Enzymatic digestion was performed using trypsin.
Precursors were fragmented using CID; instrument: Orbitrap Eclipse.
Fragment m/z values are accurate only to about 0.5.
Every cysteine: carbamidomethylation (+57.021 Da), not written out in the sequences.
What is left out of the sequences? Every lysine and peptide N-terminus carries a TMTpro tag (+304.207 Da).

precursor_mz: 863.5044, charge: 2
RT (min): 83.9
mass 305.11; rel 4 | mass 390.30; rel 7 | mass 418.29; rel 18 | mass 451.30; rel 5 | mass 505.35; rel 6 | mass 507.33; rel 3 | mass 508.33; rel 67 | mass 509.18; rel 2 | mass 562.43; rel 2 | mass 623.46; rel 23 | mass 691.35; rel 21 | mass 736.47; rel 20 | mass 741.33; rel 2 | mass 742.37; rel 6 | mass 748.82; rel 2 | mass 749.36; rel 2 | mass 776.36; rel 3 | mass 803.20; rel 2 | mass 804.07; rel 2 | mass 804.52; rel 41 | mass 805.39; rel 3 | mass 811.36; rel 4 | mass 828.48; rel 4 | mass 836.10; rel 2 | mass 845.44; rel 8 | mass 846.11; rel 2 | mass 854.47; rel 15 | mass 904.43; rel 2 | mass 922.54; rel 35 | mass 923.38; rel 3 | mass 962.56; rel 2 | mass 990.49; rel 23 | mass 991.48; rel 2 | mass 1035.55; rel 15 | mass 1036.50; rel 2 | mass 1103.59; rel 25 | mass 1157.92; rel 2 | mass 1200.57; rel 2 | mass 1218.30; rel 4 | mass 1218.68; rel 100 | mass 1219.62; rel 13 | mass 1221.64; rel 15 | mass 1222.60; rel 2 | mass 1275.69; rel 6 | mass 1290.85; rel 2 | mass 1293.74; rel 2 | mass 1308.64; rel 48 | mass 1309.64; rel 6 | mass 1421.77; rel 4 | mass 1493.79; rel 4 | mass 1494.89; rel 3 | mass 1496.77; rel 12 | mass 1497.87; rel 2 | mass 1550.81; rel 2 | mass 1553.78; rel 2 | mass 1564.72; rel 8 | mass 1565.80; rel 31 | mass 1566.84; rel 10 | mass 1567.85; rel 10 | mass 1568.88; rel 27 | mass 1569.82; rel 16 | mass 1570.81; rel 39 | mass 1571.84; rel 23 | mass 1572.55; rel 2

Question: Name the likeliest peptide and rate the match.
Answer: ISGEIWLDGK
Match probability: 99%
Runners-up: n/a

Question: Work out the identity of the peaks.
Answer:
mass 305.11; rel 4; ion ? | mass 390.30; rel 7; ion a1 | mass 418.29; rel 18; ion b1 | mass 451.30; rel 5; ion y1 | mass 505.35; rel 6; ion b2 | mass 507.33; rel 3; ion ? | mass 508.33; rel 67; ion y2 | mass 509.18; rel 2; ion y2 13C | mass 562.43; rel 2; ion b3 | mass 623.46; rel 23; ion y3 | mass 691.35; rel 21; ion b4 | mass 736.47; rel 20; ion y4 | mass 741.33; rel 2; ion ? | mass 742.37; rel 6; ion ? | mass 748.82; rel 2; ion ? | mass 749.36; rel 2; ion ? | mass 776.36; rel 3; ion ? | mass 803.20; rel 2; ion ? | mass 804.07; rel 2; ion ? | mass 804.52; rel 41; ion b5 | mass 805.39; rel 3; ion b5 13C | mass 811.36; rel 4; ion ? | mass 828.48; rel 4; ion ? | mass 836.10; rel 2; ion ? | mass 845.44; rel 8; ion ? | mass 846.11; rel 2; ion ? | mass 854.47; rel 15; ion parent-18^2+ | mass 904.43; rel 2; ion y5-18 | mass 922.54; rel 35; ion y5 | mass 923.38; rel 3; ion y5 13C | mass 962.56; rel 2; ion ? | mass 990.49; rel 23; ion b6 | mass 991.48; rel 2; ion b6 13C | mass 1035.55; rel 15; ion y6 | mass 1036.50; rel 2; ion y6 13C | mass 1103.59; rel 25; ion b7 | mass 1157.92; rel 2; ion ? | mass 1200.57; rel 2; ion b8-18 | mass 1218.30; rel 4; ion ? | mass 1218.68; rel 100; ion b8 | mass 1219.62; rel 13; ion b8 13C | mass 1221.64; rel 15; ion y8 | mass 1222.60; rel 2; ion y8 13C | mass 1275.69; rel 6; ion b9 | mass 1290.85; rel 2; ion ? | mass 1293.74; rel 2; ion ? | mass 1308.64; rel 48; ion y9 | mass 1309.64; rel 6; ion y9 13C | mass 1421.77; rel 4; ion ? | mass 1493.79; rel 4; ion ? | mass 1494.89; rel 3; ion ? | mass 1496.77; rel 12; ion ? | mass 1497.87; rel 2; ion ? | mass 1550.81; rel 2; ion ? | mass 1553.78; rel 2; ion ? | mass 1564.72; rel 8; ion ? | mass 1565.80; rel 31; ion ? | mass 1566.84; rel 10; ion ? | mass 1567.85; rel 10; ion ? | mass 1568.88; rel 27; ion ? | mass 1569.82; rel 16; ion ? | mass 1570.81; rel 39; ion ? | mass 1571.84; rel 23; ion ? | mass 1572.55; rel 2; ion ?

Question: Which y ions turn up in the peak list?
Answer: y1, y2, y3, y4, y5, y6, y8 and y9.